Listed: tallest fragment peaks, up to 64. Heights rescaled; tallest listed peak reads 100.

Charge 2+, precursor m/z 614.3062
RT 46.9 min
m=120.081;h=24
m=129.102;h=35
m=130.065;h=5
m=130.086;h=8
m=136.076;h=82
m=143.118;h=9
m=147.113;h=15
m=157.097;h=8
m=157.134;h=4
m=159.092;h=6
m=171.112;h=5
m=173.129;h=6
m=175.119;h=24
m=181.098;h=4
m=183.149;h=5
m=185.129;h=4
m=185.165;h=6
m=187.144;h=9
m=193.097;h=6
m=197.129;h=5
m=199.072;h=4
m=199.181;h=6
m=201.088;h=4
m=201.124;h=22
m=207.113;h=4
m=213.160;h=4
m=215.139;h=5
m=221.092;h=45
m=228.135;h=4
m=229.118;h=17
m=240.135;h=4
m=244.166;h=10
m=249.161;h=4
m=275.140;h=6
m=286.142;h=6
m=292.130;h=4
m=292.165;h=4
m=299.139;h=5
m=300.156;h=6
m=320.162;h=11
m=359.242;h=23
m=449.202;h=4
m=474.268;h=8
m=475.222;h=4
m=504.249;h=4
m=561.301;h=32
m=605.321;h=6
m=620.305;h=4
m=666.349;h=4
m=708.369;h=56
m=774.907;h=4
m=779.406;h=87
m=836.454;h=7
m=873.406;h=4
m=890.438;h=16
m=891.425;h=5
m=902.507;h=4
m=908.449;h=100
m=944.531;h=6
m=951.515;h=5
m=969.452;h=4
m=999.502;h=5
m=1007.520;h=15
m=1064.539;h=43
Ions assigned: 175.119 = y1+; 359.242 = y3+; 474.268 = y4+; 561.301 = y5+; 708.369 = y6+; 779.406 = y7+; 908.449 = y8+; 1007.520 = y9+; 1064.539 = y10+; 221.092 = b2+; 320.162 = b3+; 449.202 = b4+; 890.438 = y8-H2O+; 891.425 = y8-NH3+; 193.097 = a2+; 292.165 = a3+; 129.102 = int(GV-CO); 157.097 = int(GV); 157.134 = int(AL-CO); 185.129 = int(AL); 201.088 = int(EA); 201.124 = int(VE-CO); 229.118 = int(VE); 286.142 = int(GVE); 300.156 = int(VEA); 120.081 = imm F; 136.076 = imm Y
Putative IDs: {"YGVEAFSDALR": 0.99}
Chemical formula: C55H82N14O18 | Precursor mass error: +3.8 ppm | Explained intensity: 78% | Cleavages seen: 9 of 10 | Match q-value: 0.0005 | Precursor neutral mass: 1226.598 Da

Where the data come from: Sample conditions: organism: Pseudodiploria clivosa; material: coral nubbin (tissue with skeleton). Proteolytic enzyme: trypsin. MS/MS acquired on Orbitrap Fusion Lumos.